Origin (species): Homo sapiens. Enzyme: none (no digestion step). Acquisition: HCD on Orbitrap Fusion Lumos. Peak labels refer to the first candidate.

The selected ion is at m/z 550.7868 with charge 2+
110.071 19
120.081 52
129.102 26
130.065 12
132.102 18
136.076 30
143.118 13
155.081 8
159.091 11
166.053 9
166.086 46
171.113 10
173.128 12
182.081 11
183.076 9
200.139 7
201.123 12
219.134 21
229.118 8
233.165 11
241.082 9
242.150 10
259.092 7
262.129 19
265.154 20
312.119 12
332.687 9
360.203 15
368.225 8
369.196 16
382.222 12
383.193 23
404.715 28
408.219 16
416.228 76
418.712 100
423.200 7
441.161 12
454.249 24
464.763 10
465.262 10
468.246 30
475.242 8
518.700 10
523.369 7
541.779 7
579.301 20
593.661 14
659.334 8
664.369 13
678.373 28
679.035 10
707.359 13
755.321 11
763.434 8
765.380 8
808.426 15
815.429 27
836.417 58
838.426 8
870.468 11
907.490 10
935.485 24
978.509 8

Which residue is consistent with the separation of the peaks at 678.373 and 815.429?
Observed difference: 137.056. Matching residue: histidine (H). Residue mass: 137.059.

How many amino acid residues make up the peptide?
Its length is 9 residues.

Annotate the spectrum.
| m/z | ion |
|---|---|
| 418.712 | b_7++ |
| 836.417 | b_7+ |
| 120.081 | immonium F |
| 166.086 | y_1+ |
| 468.246 | b_8++ |
| 678.373 | y_5+ |
| 815.429 | y_6+ |
| 935.485 | b_8+ |
| 383.193 | b_6++ |
| 579.301 | b_5+ |
| 265.154 | y_2+ |
| 110.071 | immonium H |
| 408.219 | y_6++ |
| 808.426 | a_7+ |
| 143.118 | internal AV-CO |
| 201.123 | internal DL-CO |
| 159.091 | immonium W |
| 465.262 | y_7++ isotope |
| 907.490 | a_8+ |
| 464.763 | y_7++ |
| 171.113 | internal AV |
| 229.118 | internal DL |
| 765.380 | b_6+ |
| 541.779 | precursor-H2O++ |
| 423.200 | b_4+ |

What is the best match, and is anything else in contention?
{"GDLHRWAVF": 0.99}

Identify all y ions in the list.
y1, y2, y5, y6 and y7.

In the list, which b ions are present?
b4, b5, b6, b7 and b8.